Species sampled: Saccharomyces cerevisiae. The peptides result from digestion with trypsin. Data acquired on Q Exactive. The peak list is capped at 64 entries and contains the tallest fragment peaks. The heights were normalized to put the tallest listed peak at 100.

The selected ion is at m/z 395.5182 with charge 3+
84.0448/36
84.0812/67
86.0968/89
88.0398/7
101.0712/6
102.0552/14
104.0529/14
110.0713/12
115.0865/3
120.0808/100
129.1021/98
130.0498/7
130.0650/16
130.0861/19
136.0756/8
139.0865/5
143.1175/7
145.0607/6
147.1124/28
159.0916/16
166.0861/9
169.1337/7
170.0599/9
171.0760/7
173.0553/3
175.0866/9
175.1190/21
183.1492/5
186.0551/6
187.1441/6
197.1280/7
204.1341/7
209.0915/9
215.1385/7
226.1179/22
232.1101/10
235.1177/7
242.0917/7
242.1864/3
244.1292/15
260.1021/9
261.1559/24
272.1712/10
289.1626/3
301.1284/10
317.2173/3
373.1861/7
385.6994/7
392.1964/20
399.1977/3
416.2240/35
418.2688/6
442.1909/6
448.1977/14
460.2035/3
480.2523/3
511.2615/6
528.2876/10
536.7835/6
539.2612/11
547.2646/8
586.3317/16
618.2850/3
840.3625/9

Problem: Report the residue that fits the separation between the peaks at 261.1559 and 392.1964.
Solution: Taking the difference yields 131.0405, in agreement with methionine (M), residue mass 131.0405.

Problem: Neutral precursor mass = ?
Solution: In daltons, 1183.533, from (m/z − 1.00728) × 3.

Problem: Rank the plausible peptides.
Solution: TDKDWFMNK 99%

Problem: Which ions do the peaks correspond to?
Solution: 120.0808 -> imm(F) | 129.1021 -> y1-H2O | 84.0812 -> imm(K-NH3) | 147.1124 -> y1 | 261.1559 -> y2 | 392.1964 -> y3 | 130.0861 -> y1-NH3 | 159.0916 -> imm(W) | 244.1292 -> y2-NH3 | 104.0529 -> imm(M) | 539.2612 -> y4 | 840.3625 -> y6 | 88.0398 -> imm(D) | 442.1909 -> b4-H2O | 460.2035 -> b4

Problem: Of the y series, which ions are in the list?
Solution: y1, y2, y3, y4 and y6.